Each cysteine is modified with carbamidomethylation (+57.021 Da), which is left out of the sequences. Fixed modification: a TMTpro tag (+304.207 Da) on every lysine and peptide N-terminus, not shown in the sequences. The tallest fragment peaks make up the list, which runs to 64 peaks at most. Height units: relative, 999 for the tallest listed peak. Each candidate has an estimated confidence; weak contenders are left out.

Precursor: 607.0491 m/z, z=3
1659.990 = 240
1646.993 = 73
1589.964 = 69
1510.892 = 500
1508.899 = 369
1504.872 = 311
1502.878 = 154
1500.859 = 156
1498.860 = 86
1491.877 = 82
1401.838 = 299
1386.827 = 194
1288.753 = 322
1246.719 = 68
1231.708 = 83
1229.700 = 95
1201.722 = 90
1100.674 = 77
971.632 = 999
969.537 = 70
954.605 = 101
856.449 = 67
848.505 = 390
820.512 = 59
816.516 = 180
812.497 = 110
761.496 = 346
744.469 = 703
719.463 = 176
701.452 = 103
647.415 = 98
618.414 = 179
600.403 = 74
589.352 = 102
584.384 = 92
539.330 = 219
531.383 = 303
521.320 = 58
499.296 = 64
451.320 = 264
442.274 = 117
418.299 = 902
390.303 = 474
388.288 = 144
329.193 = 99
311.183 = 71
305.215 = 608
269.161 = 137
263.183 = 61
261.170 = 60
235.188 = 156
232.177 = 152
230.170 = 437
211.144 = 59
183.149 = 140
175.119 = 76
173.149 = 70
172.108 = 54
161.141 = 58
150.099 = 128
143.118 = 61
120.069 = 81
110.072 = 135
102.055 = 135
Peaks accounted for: Imm-E = 102.055, int. PL-CO = 183.149, int. PL = 211.144, whole tag = 305.215, int. PGR = 311.183, a_1+ = 390.303, b_1+ = 418.299, y_1+ = 451.320, int. PLPGR = 521.320, b_2+ = 531.383, b_3-H2O+ = 600.403, b_3+ = 618.414, y_3-NH3+ = 647.415, b_4-H2O+ = 701.452, b_4+ = 719.463, y_4-NH3+ = 744.469, y_4+ = 761.496, a_5+ = 820.512, b_5+ = 848.505, y_6-NH3+ = 954.605, y_6+ = 971.632, y_7+ = 1100.674, y_8+ = 1201.722, y_9+ = 1288.753, y_10+ = 1401.838
Match: IISTEPLPGRK (prob. 99%)
Error: +1.7 ppm; Explained intensity: 57%; From protein: La-related protein 7 (LARP7, Q4G0J3); Taxon: Homo sapiens; Measured neutral mass: 1818.125 Da

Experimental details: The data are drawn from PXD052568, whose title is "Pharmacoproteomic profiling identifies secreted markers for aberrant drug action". The sample was prepared from Homo sapiens. The study profiled the effects of 46 drugs and 8 tool compounds with different levels of liver-injury concern on the secretome of HepaRG hepatocyte-like cells, using TMT-based proteomics. Intracellular thermal proteome profiling was used to link dysregulated mechanisms to extracellular markers. Digestion: trypsin.